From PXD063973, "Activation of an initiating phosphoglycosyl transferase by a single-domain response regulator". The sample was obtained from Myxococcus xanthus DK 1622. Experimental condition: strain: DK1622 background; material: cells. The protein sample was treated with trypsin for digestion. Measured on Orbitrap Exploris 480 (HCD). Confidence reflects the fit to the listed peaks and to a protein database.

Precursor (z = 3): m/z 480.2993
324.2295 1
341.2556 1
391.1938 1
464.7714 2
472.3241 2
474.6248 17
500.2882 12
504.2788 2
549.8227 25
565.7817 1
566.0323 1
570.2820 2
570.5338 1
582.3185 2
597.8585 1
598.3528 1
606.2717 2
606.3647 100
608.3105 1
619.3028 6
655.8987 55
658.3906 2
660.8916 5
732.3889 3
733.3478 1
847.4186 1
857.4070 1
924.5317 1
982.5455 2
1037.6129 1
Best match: KVLVANRGEIAIR
P(correct): 99%
Next best: none close
Modified residues: none; Elemental formula: C63H115N21O17; Monoisotopic mass: 1437.8780 Da; Error: -1.3 ppm; Explained intensity: 86%; Backbone bonds with an ion: 7 of 12; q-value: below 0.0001; Residues the ladder does not order: N6-R7, G8-E9, I10-R13
Explained peaks:
324.2295 1 = b3-NH3
341.2556 1 = b3
391.1938 1 = ?
464.7714 2 = y8++
472.3241 2 = y4
474.6248 17 = parent-NH3+++
500.2882 12 = y9++
504.2788 2 = ?
549.8227 25 = y10++
565.7817 1 = ?
566.0323 1 = ?
570.2820 2 = ?
570.5338 1 = ?
582.3185 2 = ?
597.8585 1 = ?
598.3528 1 = ?
606.2717 2 = ?
606.3647 100 = y11++
608.3105 1 = ?
619.3028 6 = ?
655.8987 55 = y12++
658.3906 2 = y6
660.8916 5 = ?
732.3889 3 = ?
733.3478 1 = ?
847.4186 1 = ?
857.4070 1 = ?
924.5317 1 = ?
982.5455 2 = y9-NH3
1037.6129 1 = ?